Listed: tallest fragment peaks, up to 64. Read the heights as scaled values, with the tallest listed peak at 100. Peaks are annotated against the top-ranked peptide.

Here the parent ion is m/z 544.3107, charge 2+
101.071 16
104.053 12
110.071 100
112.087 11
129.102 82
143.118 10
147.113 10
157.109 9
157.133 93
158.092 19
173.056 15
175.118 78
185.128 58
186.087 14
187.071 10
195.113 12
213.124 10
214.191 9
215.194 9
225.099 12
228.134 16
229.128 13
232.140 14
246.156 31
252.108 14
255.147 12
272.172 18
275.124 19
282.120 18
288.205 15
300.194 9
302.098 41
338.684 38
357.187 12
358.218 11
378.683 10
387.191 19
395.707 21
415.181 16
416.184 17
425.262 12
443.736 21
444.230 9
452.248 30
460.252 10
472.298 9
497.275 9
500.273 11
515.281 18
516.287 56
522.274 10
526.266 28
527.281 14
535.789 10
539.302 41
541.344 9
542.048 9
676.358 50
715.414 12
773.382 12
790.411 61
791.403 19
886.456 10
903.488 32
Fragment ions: y1 at 175.12, y2 at 288.21, y3 at 425.26, y4 at 539.30, y5 at 676.36, y5^2+ at 338.68, y6 at 790.41, y6^2+ at 395.71, y7 at 903.49, y7^2+ at 452.25, b2 at 185.13, y1-H2O at 157.11, y1-NH3 at 158.09, y4-NH3 at 522.27, y6-NH3 at 773.38, y6-NH3^2+ at 387.19, y7-NH3 at 886.46, y7-NH3^2+ at 443.74, y8-NH3^2+ at 500.27, a2 at 157.13, precursor-NH3^2+ at 535.79, internal LN at 228.13, internal NH at 252.11, imm(H) at 110.07, imm(R-NH3) at 112.09
Call: ALLNHNHLR, probability 0.99
PTMs: none
Formula: C47H78N18O12
Theoretical neutral mass: 1086.6047 Da
Explained intensity: 54%
Precursor neutral mass: 1086.607 Da
Order not fixed by the main ion series: A1-L2

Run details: The enzyme used for digestion was trypsin. The mass spectrometer used was Q Exactive HF, with HCD as the fragmentation method.